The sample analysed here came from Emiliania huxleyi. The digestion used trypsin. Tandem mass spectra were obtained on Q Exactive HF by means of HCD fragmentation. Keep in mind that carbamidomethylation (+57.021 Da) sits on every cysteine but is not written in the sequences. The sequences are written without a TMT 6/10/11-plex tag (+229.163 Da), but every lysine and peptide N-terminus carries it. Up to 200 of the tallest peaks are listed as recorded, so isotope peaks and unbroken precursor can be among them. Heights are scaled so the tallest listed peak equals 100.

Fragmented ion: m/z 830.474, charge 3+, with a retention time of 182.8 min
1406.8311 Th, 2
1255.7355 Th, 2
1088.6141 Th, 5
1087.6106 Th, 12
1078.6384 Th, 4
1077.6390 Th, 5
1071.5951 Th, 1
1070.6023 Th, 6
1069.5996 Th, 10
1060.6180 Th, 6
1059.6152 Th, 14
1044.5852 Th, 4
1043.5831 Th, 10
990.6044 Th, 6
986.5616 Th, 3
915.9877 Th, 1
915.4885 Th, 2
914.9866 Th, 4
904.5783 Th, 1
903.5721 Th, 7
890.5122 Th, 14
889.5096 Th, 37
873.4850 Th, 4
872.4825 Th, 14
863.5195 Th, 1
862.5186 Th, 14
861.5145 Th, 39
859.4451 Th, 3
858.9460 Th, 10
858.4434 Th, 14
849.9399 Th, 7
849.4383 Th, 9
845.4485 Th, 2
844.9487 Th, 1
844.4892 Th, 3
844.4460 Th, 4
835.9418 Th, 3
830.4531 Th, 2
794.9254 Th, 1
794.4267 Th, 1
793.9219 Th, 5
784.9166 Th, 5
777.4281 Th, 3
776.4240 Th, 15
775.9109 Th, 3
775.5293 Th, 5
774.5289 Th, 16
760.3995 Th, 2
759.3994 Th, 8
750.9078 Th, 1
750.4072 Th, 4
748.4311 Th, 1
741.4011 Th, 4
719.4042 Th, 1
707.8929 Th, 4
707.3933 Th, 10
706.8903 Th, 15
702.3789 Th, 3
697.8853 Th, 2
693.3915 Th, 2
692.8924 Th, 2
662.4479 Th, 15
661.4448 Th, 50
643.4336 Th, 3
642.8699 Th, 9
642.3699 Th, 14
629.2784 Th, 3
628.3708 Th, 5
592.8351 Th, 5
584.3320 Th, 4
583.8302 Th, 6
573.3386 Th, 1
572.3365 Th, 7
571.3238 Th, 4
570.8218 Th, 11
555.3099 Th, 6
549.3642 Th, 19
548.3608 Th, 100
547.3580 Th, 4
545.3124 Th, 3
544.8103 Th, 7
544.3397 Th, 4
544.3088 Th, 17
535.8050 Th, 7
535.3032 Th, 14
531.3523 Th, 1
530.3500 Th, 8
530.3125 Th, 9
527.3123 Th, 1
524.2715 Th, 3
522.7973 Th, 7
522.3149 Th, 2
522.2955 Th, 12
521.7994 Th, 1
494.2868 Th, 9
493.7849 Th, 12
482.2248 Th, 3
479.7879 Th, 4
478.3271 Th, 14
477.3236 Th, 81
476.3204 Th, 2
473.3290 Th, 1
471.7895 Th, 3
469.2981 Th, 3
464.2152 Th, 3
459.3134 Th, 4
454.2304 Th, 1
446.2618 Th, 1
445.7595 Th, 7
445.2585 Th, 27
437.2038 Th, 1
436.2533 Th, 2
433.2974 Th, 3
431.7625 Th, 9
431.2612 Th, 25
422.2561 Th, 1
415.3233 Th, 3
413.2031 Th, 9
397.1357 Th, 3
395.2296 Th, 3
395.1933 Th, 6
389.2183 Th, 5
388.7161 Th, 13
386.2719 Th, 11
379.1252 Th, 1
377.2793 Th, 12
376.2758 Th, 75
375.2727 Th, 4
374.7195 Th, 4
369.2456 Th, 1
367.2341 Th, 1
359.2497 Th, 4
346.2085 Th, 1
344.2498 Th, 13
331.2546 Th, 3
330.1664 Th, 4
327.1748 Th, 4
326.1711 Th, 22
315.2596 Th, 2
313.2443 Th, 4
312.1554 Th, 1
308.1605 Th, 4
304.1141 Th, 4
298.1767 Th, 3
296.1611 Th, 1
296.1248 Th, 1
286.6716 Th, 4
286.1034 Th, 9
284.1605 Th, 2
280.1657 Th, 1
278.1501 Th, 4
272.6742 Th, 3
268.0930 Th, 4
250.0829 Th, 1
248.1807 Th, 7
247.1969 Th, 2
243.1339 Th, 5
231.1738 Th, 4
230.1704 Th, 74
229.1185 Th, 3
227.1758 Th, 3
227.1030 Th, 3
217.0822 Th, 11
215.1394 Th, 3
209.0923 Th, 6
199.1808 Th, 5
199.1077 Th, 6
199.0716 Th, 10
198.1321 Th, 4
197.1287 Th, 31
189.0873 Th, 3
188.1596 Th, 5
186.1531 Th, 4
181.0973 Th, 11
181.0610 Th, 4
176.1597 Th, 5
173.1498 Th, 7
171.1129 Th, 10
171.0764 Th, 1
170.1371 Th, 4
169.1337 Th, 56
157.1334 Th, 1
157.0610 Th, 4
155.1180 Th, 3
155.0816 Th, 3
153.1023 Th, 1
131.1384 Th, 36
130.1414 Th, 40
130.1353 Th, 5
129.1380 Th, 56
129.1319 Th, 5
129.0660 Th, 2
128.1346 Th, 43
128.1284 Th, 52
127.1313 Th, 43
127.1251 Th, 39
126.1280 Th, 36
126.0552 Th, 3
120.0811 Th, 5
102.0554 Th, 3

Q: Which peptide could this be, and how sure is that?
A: RGEFGLPTPVESSELLATK (99%)

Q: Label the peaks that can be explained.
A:
548.3608 → y3
477.3236 → y2
376.2758 → y1
230.1704 → tag ion
129.1380 → tag reporter
169.1337 → int(PV-CO)
128.1284 → tag reporter
661.4448 → y4
127.1313 → tag reporter
128.1346 → tag reporter
130.1414 → tag reporter
127.1251 → tag reporter
861.5145 → a6
889.5096 → b6
131.1384 → tag reporter
126.1280 → tag reporter
197.1287 → int(PV)
445.2585 → b6++
326.1711 → int(PVE)
549.3642 → y3 isotope
544.3088 → b8++
774.5289 → y5
776.4240 → b5
706.8903 → b11++
662.4479 → y4 isotope
478.3271 → y2 isotope
1059.6152 → y8-H2O
862.5186 → a6 isotope
858.4434 → b14++
642.3699 → b10++
872.4825 → b6-NH3
535.3032 → b8-H2O++
890.5122 → b6 isotope
388.7161 → b5++
493.7849 → b7++
377.2793 → y1 isotope
1087.6106 → b8
217.0822 → int(ES)
386.2719 → b1
181.0973 → int(PT-H2O)
199.0716 → int(ES-H2O)
171.1129 → int(GL)
707.3933 → b11++ isotope
858.9460 → b14++ isotope
1069.5996 → b8-H2O
849.4383 → b14-H2O++
494.2868 → b7++ isotope
642.8699 → b10++ isotope
286.1034 → int(ESS-H2O)
413.2031 → int(PVES)
530.3125 → y8-H2O++
530.3500 → y3-H2O
759.3994 → b5-NH3
544.8103 → b8++ isotope
535.8050 → b8-H2O++ isotope
445.7595 → b6++ isotope
572.3365 → b3
903.5721 → y6
849.9399 → b14-H2O++ isotope
1060.6180 → y8-H2O isotope
583.8302 → b9-H2O++
990.6044 → y7
1070.6023 → b8-H2O isotope
199.1077 → int(PT)
555.3099 → b3-NH3
130.1353 → tag reporter
120.0811 → F immonium
1088.6141 → b8 isotope
784.9166 → b13-H2O++
129.1319 → tag reporter
389.2183 → b5++ isotope
775.5293 → y5 isotope
243.1339 → int(EL)
592.8351 → b9++
793.9219 → b13++
199.1808 → int(LL-CO)
1077.6390 → y8
231.1738 → tag ion isotope
707.8929 → b11++ 2nd isotope
286.6716 → b3++
584.3320 → b9-H2O++ isotope
170.1371 → int(PV-CO) isotope
873.4850 → b6-NH3 isotope
278.1501 → int(PTP-H2O)
198.1321 → int(PV) isotope
327.1748 → int(PVE) isotope
741.4011 → b12-H2O++
914.9866 → b15++
308.1605 → int(PVE-H2O)
1078.6384 → y8 isotope
304.1141 → int(ESS)
459.3134 → y2-H2O
750.4072 → b12++
359.2497 → y1-NH3
330.1664 → int(SEL)
544.3397 → a3
643.4336 → y4-H2O
777.4281 → b5 isotope
102.0554 → E immonium
229.1185 → int(VE)
859.4451 → b14++ 2nd isotope
215.1394 → int(EL-CO)
702.3789 → b4-NH3
986.5616 → b7
395.2296 → int(PTPV)
629.2784 → int(PVESSE)
545.3124 → b8++ 2nd isotope
227.1758 → int(LL)
298.1767 → int(TPV)
524.2715 → int(PTPVE)
189.0873 → int(ES-CO)
692.8924 → y11-H2O++
693.3915 → y11-H2O++ isotope
760.3995 → b5-NH3 isotope
915.4885 → b15++ isotope
697.8853 → b11-H2O++
436.2533 → b6-H2O++
531.3523 → y3-H2O isotope
573.3386 → b3 isotope
915.9877 → b15++ 2nd isotope
748.4311 → a5
794.4267 → b13++ isotope
312.1554 → int(SEL-H2O)
280.1657 → int(TPV-H2O)
446.2618 → b6++ 2nd isotope
904.5783 → y6 isotope
719.4042 → b4
863.5195 → a6 2nd isotope
794.9254 → b13++ 2nd isotope
750.9078 → b12++ isotope
296.1611 → int(PTP)

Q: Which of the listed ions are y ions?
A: y1, y2, y3, y4, y5, y6, y7 and y8.

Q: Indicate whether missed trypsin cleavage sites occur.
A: Total missed: 1 (after R1).

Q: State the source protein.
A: Triosephosphate isomerase (EMIHUDRAFT_438339, R1BGG4), residues 98 to 116 (not unique: other genes encoding it, 1).

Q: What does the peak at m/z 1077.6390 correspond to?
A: At m/z 1077.6390: y8, corresponding to the last 8 residues (SSELLATK), charge 1+.